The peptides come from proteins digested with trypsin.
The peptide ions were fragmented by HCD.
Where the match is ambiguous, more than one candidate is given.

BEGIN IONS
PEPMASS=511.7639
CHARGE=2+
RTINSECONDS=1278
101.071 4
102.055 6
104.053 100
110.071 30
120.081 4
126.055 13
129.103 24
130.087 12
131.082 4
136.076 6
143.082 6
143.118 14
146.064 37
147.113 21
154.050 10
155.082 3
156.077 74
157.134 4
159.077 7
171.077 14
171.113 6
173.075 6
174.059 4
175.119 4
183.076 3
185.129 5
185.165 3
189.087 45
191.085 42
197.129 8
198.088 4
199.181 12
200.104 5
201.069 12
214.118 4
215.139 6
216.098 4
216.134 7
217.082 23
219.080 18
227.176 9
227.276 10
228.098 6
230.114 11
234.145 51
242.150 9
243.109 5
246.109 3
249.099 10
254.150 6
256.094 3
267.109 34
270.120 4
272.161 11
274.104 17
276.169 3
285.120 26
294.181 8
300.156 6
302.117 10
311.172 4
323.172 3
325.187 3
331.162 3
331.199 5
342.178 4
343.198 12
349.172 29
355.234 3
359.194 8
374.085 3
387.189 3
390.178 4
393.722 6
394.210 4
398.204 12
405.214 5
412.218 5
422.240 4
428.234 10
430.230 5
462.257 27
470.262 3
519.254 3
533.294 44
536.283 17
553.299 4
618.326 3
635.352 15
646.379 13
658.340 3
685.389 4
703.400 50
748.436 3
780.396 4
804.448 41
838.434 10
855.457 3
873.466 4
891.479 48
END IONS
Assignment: MSTGLALDSK, 0.65; or MSTGLAIDSK, 0.35
Mass alone cannot separate the I and L versions.
Assignments, taking the likeliest candidate:
* 147.11 = y1
* 234.15 = y2
* 349.17 = y3
* 462.26 = y4
* 533.29 = y5
* 646.38 = y6
* 703.40 = y7
* 804.45 = y8
* 891.48 = y9
* 219.08 = b2
* 129.10 = y1-H2O
* 130.09 = y1-NH3
* 216.13 = y2-H2O
* 331.16 = y3-H2O
* 685.39 = y7-H2O
* 343.20 = y7-H2O²⁺
* 393.72 = y8-H2O²⁺
* 873.47 = y9-H2O
* 201.07 = b2-H2O
* 302.12 = b3-H2O
* 191.09 = a2
* 131.08 = internal TG-CO
* 143.12 = internal GL-CO
* 157.13 = internal LA-CO
* 159.08 = internal TG
* 171.08 = internal ST-H2O
* 171.11 = internal GL
* 185.13 = internal LA
* 189.09 = internal ST
* 228.10 = internal STG-H2O
* 242.15 = internal GLA
* 246.11 = internal STG
* 254.15 = internal TGL-H2O
* 272.16 = internal TGL
* 300.16 = internal ALD
* 355.23 = internal GLAL
* 359.19 = internal STGL
* 387.19 = internal ALDS
* 104.05 = immonium M